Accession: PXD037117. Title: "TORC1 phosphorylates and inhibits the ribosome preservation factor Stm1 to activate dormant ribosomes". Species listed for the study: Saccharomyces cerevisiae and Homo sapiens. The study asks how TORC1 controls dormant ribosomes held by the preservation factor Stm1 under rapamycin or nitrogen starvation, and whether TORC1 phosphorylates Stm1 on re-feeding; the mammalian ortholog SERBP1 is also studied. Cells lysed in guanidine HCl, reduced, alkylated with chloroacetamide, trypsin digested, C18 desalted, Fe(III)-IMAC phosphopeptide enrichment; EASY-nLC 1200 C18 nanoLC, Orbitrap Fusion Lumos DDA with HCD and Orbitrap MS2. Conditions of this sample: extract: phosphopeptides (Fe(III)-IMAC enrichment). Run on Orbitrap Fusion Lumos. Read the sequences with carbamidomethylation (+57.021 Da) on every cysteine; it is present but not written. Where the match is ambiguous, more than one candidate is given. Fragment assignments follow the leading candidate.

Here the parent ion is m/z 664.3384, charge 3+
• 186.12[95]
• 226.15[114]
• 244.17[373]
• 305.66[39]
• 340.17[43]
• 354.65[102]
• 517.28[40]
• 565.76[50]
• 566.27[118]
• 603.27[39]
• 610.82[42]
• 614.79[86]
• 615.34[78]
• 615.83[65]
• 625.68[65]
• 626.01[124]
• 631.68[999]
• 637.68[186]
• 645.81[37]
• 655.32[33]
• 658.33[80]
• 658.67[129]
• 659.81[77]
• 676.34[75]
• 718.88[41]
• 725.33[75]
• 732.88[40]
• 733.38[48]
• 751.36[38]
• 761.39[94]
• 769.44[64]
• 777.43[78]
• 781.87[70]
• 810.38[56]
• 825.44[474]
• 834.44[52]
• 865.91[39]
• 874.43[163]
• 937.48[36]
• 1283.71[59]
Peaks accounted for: none
Peptide: not identified
Precursor neutral mass: 1989.993 Da